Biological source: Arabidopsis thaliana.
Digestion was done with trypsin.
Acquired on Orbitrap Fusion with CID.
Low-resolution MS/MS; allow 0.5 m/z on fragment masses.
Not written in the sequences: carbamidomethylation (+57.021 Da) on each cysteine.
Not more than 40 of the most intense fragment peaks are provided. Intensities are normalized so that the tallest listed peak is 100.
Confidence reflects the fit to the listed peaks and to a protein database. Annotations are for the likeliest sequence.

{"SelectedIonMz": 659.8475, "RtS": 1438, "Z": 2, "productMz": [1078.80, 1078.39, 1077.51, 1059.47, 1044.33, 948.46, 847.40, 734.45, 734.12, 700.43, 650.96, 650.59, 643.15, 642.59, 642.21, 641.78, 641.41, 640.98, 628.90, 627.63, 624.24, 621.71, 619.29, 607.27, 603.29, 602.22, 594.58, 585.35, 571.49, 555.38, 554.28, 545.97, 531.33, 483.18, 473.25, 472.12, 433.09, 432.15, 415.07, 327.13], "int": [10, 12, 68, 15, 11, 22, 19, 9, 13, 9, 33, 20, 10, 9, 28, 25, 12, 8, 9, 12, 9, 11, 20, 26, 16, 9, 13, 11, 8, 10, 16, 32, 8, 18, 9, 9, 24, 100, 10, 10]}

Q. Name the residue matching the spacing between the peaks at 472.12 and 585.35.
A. With a residue mass of 113.08, leucine or isoleucine (L/I) matches the gap of 113.23.

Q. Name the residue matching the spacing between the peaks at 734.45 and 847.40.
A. Peak-to-peak difference 112.95; matches leucine or isoleucine (L/I), residue mass 113.08.

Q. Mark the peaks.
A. 619.29 y5, 734.45 y6, 847.40 y7, 948.46 y8, 1077.51 y9, 603.29 y10(2+), 472.12 b4, 585.35 b5, 700.43 b6, 602.22 y5-NH3, 1059.47 y9-H2O, 650.96 precursor-H2O(2+), 1078.39 y9 M+1

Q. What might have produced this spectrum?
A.
1. IKETLDNTEQK: 99%

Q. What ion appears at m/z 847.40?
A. m/z 847.40 = y7; the last 7 residues (LDNTEQK), charge 1+.

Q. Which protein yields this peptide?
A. Chaperonin 60 subunit beta 4, chloroplastic (CPN60B4, Q9C667), residues 467 to 477 (not unique: other genes encoding it, 4).

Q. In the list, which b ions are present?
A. b4, b5 and b6.

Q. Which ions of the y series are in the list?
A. y5, y6, y7, y8, y9 and y10.